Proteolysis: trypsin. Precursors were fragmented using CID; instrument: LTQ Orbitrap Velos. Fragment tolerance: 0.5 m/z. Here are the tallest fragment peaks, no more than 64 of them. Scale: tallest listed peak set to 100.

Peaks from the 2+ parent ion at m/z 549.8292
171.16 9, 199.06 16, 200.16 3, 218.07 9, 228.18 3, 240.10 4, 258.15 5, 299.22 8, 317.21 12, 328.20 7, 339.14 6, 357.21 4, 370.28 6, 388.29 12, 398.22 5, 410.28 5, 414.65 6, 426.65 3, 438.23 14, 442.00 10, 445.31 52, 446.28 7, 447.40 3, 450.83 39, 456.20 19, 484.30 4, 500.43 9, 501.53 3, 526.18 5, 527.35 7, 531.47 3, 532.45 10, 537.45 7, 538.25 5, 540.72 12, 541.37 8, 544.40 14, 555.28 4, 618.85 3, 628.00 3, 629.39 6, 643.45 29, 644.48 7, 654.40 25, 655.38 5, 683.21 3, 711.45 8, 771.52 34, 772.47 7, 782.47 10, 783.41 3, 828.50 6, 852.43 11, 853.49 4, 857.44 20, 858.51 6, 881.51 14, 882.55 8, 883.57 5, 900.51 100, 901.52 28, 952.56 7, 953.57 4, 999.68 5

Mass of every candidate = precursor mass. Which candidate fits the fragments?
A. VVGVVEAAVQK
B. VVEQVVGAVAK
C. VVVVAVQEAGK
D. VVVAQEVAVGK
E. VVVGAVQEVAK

Candidate B.

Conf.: near certain
Ions assigned: 900.51 [y9], 445.31 [y5], 450.83 [y9^2], 771.52 [y8], 643.45 [y7], 901.52 [y9+i], 654.40 [b6], 456.20 [b4], 199.06 [b2], 438.23 [b4-H2O], 544.40 [y6], 881.51 [b9], 540.72 [precursor-H2O^2], 388.29 [y4], 317.21 [y3], 442.00 [y9-H2O^2], 782.47 [b8], 500.43 [y10^2], 218.07 [y2], 171.16 [a2], 711.45 [b7], 299.22 [y3-H2O], 952.56 [b10], 644.48 [y7+i], 772.47 [y8+i], 328.20 [b3], 446.28 [y5+i], 370.28 [y4-H2O], 655.38 [b6+i], 999.68 [y10], 953.57 [b10+i], 555.28 [b5], 783.41 [b8+i]